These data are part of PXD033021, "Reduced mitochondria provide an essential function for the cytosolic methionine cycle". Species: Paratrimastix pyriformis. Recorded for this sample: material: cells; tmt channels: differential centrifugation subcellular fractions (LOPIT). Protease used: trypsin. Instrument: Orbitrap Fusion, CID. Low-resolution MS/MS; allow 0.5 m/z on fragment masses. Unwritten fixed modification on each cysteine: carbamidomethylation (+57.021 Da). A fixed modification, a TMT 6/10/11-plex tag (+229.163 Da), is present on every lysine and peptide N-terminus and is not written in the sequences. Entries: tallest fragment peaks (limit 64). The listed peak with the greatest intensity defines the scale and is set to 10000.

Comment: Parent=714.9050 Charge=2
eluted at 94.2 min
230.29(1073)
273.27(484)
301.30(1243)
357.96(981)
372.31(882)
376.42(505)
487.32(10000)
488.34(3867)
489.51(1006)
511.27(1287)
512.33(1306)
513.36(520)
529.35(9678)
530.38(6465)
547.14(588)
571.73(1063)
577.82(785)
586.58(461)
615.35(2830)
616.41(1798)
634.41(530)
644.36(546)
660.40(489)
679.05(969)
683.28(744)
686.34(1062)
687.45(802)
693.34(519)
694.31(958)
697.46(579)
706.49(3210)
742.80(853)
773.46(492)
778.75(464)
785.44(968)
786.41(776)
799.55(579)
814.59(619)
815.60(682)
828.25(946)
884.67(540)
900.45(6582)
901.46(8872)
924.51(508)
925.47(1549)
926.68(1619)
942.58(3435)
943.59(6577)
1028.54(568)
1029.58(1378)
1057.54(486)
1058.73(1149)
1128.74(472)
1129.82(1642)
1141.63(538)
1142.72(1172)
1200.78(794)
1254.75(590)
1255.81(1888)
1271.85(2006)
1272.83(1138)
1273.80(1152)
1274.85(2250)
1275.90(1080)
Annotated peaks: 529.35 y4, 644.36 y5 +D, 814.59 y7 +VA, 942.58 y8 +Q, 1057.54 y9 +D, 1128.74 y10 +A, 301.30 b1 +A, 372.31 b2 +A, 487.32 b3 +D, 615.35 b4 +Q, 785.44 b6 +VA, 900.45 b7 +D, 1028.54 b8 +Q, 1141.63 b9 +L, 1254.75 b10 +L, 511.27 y4-H2O, 512.33 y4-NH3, 924.51 y8-H2O, 925.47 y8-NH3, 273.27 a1, 488.34 b3 M+1, 513.36 y4-NH3 M+1
Proposed sequence: AADQVADQLLR
Posterior probability: 0.99
Precursor error: +1.3 ppm
Explained intensity: 44%
Bonds covered: 9 of 10
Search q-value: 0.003
Observed mass: 1427.795 Da